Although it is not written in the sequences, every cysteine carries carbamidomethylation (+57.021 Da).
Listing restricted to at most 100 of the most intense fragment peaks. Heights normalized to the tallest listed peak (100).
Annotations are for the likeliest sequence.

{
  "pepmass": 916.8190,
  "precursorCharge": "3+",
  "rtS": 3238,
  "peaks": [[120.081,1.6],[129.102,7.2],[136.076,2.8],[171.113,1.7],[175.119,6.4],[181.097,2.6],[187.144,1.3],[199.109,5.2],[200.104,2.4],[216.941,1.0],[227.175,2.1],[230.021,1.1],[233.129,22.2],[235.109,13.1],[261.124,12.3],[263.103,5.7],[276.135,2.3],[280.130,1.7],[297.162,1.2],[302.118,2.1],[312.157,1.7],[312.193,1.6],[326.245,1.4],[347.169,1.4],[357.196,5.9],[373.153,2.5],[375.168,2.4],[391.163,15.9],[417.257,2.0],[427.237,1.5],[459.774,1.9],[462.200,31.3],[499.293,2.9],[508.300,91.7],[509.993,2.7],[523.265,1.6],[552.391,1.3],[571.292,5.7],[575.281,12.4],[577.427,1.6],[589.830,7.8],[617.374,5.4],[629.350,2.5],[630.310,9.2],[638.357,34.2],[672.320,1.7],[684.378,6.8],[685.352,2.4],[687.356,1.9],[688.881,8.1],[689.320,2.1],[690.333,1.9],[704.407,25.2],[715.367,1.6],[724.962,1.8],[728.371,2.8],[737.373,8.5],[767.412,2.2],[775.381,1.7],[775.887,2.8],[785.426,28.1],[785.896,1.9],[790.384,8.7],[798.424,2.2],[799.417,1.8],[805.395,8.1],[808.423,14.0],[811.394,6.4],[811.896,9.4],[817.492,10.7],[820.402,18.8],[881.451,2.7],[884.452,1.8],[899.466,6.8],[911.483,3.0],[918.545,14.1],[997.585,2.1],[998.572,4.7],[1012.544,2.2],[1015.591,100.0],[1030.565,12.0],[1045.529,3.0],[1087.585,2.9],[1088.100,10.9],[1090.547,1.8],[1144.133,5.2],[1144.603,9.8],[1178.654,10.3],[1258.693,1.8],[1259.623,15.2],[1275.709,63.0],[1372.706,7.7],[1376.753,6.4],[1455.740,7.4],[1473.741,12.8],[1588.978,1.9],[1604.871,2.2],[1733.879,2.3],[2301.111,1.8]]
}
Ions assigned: 175.119 y(1); 417.257 y(3); 617.374 y(5); 704.407 y(6); 817.492 y(7); 918.545 y(8); 459.774 y(8)(2+); 1015.591 y(9); 508.300 y(9)(2+); 1178.654 y(10); 589.830 y(10)(2+); 1275.709 y(11); 638.357 y(11)(2+); 1376.753 y(12); 688.881 y(12)(2+); 1604.871 y(14); 1144.603 b(10); 1259.623 b(11); 1372.706 b(12); 1733.879 b(15); 997.585 y(9)-H2O; 998.572 y(9)-NH3; 499.293 y(9)-H2O(2+); 1258.693 y(11)-NH3; 629.350 y(11)-H2O(2+); 171.113 VA internal; 181.097 TP-H2O internal; 199.109 TP internal; 233.129 PY-CO internal; 261.124 PY internal; 312.193 LTP internal; 120.081 immonium F; 136.076 immonium Y
Putative IDs:
1. Q[+0.9840]VANAERFKVDLTPYPTISSINKR (prob. 70%)
2. QVAN[+0.9840]AERFKVDLTPYPTISSINKR (prob. 20%)
Measured neutral mass: 2747.435 Da

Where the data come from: Organism of origin: Homo sapiens. MS/MS fragmentation: HCD.